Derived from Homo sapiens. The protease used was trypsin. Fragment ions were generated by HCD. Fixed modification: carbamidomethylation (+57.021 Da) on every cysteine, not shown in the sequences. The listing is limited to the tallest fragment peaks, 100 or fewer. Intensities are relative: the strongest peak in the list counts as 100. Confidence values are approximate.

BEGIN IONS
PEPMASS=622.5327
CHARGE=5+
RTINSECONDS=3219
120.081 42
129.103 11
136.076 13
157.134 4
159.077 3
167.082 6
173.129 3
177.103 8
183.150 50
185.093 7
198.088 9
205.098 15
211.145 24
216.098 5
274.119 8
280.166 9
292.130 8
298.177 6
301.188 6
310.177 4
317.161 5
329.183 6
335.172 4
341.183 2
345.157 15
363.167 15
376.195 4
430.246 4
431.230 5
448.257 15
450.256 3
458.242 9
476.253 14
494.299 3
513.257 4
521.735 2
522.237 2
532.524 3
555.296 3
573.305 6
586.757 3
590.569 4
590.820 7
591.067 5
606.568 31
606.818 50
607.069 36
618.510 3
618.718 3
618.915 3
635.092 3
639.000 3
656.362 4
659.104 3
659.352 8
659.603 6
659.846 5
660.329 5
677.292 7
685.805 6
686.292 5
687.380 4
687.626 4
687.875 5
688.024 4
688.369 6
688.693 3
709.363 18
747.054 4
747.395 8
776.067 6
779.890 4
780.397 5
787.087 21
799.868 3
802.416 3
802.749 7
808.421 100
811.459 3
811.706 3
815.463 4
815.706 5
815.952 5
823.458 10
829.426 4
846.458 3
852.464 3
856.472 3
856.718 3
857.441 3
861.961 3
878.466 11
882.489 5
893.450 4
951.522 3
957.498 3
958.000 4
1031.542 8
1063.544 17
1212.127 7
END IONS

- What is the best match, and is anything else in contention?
  FGSAIPIPSLPDKQVTGRFEEEFIKM[Oxidation]R
Reliability: 0.99

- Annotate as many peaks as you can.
  F immonium	120.081
a2+	177.103
internal-GSA-H2O	198.088
b2+	205.098
internal-GSA	216.098
b3-H2O+	274.119
internal-IPS-H2O	280.166
b3+	292.130
internal-IPS	298.177
internal-QVT	329.183
a4+	335.172
internal-PDK	341.183
b4-H2O+	345.157
b4+	363.167
a5+	448.257
b5-H2O+	458.242
b5+	476.253
b6-H2O+	555.296
b6+	573.305
y17+++	709.363
y18+++	747.054
y18+++ M+1	747.395
y19+++	776.067
y12++	779.890
y12++ M+1	780.397
y20+++	808.421
y13++	829.426
b17-NH3++	846.458
b9-H2O+	852.464
y22+++	878.466
y14++	893.450
y15++	957.498
y15++ M+1	958.000
y17-CH4SO++	1031.542
y17++	1063.544
y20++	1212.127